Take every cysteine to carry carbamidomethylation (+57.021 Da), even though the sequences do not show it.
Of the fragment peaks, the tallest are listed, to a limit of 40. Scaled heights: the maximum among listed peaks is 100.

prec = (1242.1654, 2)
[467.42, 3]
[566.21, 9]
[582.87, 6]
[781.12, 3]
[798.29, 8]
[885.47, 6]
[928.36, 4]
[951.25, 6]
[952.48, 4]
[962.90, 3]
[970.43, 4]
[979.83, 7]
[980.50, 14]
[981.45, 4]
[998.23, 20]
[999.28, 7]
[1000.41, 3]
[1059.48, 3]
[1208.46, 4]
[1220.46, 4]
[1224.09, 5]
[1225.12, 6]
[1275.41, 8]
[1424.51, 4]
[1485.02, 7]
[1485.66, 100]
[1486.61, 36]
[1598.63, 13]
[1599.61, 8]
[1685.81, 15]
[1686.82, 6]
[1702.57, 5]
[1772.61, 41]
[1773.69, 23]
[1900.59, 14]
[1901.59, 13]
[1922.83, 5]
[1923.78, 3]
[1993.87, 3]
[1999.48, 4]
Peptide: GNAQIVKSSIPLSEMFGYATTLR, 99%
PTMs: none
Chemical formula: C110H179N29O34S
Calculated monoisotopic mass: 2482.2890 Da
Share of listed intensity explained: 85%
Backbone bonds with an ion: 11 of 22
Taxon: Trichococcus patagoniensis
Fragment matches: 566.21 b6-NH3 | 798.29 b8 | 885.47 b9 | 928.36 y8 | 970.43 a10 | 980.50 b10-H2O | 998.23 b10 | 999.28 b10 isotope | 1059.48 y9 | 1208.46 b12 | 1275.41 y11 | 1424.51 b14 | 1485.66 y13 | 1486.61 y13 isotope | 1598.63 y14 | 1599.61 y14 isotope | 1685.81 y15 | 1686.82 y15 isotope | 1702.57 b16 | 1772.61 y16 | 1773.69 y16 isotope | 1900.59 y17 | 1901.59 y17 isotope | 1922.83 b18 | 1923.78 b18 isotope | 1993.87 b19

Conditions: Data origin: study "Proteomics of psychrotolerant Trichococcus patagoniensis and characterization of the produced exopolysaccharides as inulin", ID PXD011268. Derived from Trichococcus patagoniensis. Recorded for this sample: strain: DSM 18806T; material: cells; treatment: growth at 0 °C; extract: French press lysate, in-gel tryptic digest; fraction: gel slice b. Proteolytic enzyme: trypsin. Instrument: LTQ Orbitrap; fragmentation: CID. MS2 resolution: low (0.5 m/z tolerance).